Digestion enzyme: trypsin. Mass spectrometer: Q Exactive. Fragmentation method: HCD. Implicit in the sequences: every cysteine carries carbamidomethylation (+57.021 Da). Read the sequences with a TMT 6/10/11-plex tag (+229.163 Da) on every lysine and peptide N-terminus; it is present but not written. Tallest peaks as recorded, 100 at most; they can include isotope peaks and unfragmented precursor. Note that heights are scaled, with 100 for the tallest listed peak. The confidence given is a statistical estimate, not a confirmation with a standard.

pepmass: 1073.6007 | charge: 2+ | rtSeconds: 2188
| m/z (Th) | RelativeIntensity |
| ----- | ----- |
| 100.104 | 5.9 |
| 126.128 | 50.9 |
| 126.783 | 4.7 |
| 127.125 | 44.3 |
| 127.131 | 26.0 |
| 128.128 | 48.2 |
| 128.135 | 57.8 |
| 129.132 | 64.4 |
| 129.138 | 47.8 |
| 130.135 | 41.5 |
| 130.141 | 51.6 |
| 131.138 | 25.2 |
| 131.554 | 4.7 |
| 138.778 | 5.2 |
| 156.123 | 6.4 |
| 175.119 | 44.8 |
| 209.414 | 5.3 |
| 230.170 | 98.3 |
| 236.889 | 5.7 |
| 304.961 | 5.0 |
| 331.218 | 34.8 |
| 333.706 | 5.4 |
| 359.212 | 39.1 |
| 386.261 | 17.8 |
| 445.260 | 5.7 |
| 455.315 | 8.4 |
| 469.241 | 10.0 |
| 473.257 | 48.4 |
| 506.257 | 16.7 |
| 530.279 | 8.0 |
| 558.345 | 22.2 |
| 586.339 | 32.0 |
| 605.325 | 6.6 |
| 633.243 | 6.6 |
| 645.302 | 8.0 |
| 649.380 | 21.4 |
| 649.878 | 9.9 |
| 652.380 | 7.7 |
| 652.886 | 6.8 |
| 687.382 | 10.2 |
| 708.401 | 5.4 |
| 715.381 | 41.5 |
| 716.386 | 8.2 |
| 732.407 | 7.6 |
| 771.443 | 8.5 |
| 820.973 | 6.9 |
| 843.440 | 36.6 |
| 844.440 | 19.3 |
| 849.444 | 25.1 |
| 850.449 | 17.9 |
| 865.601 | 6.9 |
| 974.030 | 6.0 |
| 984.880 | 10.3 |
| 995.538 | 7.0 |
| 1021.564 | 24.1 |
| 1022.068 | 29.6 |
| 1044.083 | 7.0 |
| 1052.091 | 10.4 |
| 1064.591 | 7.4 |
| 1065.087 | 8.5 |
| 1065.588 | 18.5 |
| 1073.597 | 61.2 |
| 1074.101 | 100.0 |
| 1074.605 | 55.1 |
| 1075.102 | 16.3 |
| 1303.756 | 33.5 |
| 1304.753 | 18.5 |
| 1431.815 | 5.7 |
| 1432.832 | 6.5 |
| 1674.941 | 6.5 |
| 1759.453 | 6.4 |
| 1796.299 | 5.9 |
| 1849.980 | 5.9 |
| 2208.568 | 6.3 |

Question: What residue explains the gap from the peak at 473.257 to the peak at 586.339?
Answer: The residue matching the gap of 113.082 is leucine or isoleucine (L/I), residue mass 113.084.

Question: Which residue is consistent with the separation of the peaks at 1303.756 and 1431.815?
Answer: The residue matching the gap of 128.059 is glutamine (Q), residue mass 128.059.

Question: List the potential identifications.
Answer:
#1 ENLEQPKPFVTTER	99%

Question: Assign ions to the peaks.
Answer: reporter ion at 126.128, reporter ion at 127.125, reporter ion at 127.131, reporter ion at 128.128, reporter ion at 128.135, reporter ion at 129.132, reporter ion at 129.138, reporter ion at 130.135, reporter ion at 130.141, reporter ion at 131.138, y1 at 175.119, intact tag at 230.170, a1 at 331.218, b1 at 359.212, a2 at 445.260, internal PK at 455.315, b2 at 473.257, y4 at 506.257, a3 at 558.345, b3 at 586.339, y5 at 605.325, b7²⁺ at 649.380, b7²⁺ iso1 at 649.878, y9²⁺ at 652.380, y9²⁺ iso1 at 652.886, a4 at 687.382, b4 at 715.381, b4 iso1 at 716.386, b9²⁺ at 771.443, b10²⁺ at 820.973, b5 at 843.440, b5 iso1 at 844.440, y7 at 849.444, y7 iso1 at 850.449, prec-H2O²⁺ at 1064.591, prec-H2O²⁺ iso1 at 1065.087, prec-H2O²⁺ iso2 at 1065.588, prec²⁺ at 1073.597, prec²⁺ iso1 at 1074.101, prec²⁺ iso2 at 1074.605, prec²⁺ iso3 at 1075.102, y9 at 1303.756, y9 iso1 at 1304.753, y10 at 1431.815